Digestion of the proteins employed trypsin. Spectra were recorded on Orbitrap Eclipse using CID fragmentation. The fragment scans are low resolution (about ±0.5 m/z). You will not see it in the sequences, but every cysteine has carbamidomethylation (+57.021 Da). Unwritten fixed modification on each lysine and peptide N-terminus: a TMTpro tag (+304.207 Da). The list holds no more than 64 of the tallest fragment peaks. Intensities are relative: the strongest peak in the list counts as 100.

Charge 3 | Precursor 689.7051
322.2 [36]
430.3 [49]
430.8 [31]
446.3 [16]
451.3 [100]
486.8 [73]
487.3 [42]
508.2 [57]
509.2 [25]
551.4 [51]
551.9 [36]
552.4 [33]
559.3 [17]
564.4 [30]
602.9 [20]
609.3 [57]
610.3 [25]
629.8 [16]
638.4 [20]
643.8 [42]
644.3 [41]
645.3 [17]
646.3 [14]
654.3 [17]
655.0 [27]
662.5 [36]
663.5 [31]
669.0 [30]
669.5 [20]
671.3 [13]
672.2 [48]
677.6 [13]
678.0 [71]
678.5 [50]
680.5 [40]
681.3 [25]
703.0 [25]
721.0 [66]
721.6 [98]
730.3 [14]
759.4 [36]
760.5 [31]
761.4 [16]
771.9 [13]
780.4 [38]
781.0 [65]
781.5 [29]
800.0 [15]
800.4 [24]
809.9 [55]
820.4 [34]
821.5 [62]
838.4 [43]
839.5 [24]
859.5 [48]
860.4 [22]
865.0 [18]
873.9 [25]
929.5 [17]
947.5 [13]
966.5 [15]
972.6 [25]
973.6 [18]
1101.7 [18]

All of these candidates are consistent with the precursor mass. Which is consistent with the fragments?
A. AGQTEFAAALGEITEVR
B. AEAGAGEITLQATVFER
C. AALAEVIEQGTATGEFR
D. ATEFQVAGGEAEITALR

AALAEVIEQGTATGEFR, candidate C.

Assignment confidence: very strong, 99%
Peaks accounted for: 322.2 -> y2 | 451.3 -> y3 | 508.2 -> y4 | 509.2 -> y4 M+1 | 551.4 -> b8 2+ | 609.3 -> y5 | 610.3 -> y5 M+1 | 643.8 -> b10 2+ | 654.3 -> y12 2+ | 721.0 -> b12-H2O 2+ | 780.4 -> b13 2+ | 800.0 -> b14-H2O 2+ | 838.4 -> y8 | 839.5 -> y8 M+1 | 859.5 -> b6 | 860.4 -> b6 M+1 | 873.9 -> b15 2+ | 947.5 -> b16 2+ | 966.5 -> y9 | 972.6 -> b7 | 973.6 -> b7 M+1 | 1101.7 -> b8